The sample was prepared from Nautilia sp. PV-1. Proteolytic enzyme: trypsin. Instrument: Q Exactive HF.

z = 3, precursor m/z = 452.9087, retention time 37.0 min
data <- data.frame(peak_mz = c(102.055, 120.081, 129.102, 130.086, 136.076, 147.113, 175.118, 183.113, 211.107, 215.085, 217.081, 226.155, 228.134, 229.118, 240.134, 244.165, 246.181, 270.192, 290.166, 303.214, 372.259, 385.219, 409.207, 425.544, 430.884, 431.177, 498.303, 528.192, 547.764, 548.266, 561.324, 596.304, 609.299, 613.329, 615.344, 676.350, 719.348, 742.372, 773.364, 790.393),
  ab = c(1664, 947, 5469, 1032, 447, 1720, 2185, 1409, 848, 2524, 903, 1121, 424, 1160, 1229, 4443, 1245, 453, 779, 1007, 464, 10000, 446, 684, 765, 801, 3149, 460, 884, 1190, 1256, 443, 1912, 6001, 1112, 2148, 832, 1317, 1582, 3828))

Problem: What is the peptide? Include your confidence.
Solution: RIDIDENEKPK
Certainty: 99%

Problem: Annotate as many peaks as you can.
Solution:
385.219	b3
613.329	b5
129.102	y1-H2O
244.165	y2
498.303	b4
147.113	y1
102.055	imm(E)
742.372	b6
229.118	int. ID
226.155	y2-H2O
615.344	y5
130.086	y1-NH3
372.259	y3
270.192	b2
596.304	b5-NH3

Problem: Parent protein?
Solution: glutamate synthase (NADPH) (NAMH_1569, B9L6G9, Nautilia profundicola), residues 1397 to 1407.

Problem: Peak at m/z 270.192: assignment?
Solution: m/z: 270.192 | Ion: b2 | Description: the first 2 residues (RI), charge 1+

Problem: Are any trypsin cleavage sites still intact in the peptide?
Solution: The chain stayed uncut after R1, which makes 1.